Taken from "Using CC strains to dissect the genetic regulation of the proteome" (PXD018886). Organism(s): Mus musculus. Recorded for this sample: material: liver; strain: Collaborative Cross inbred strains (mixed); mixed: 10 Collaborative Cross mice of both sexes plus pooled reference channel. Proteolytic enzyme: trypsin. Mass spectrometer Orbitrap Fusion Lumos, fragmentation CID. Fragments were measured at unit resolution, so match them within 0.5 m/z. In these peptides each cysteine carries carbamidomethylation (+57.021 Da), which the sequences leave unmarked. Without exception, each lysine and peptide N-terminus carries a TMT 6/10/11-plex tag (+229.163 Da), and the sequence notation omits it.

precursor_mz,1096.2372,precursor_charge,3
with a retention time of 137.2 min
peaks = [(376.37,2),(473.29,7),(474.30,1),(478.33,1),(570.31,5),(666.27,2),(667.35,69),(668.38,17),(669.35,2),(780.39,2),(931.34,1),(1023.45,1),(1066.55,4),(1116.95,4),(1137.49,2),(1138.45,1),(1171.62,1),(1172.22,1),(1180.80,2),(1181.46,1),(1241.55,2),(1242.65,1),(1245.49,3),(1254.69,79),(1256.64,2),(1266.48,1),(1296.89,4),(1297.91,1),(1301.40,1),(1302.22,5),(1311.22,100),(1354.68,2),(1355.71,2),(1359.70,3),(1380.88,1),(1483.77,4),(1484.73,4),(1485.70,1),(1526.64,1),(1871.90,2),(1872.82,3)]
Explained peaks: {"376.37": "y1+", "473.29": "y2+", "570.31": "y3+", "667.35": "y4+", "1241.55": "b8+", "1354.68": "b9+", "1483.77": "b10+", "1871.90": "b13+", "1116.95": "b16++", "1180.80": "b17++", "474.30": "y2+ isotope", "668.38": "y4+ isotope", "1242.65": "b8+ isotope", "1484.73": "b10+ isotope"}
First choice: TFPVQEYFLEDCIQMTQFIPPPK, 99%
Formula: C148[13C]8H234N30[15N]2O41S2; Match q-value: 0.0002; From protein: ATP-dependent RNA helicase A (Dhx9, O70133); Protein positions: 569-591; Species: Mus musculus; Measured neutral mass: 3285.690 Da; Order not fixed by the main ion series: T1-F8, D11-I13, Q14-T16, F18-I19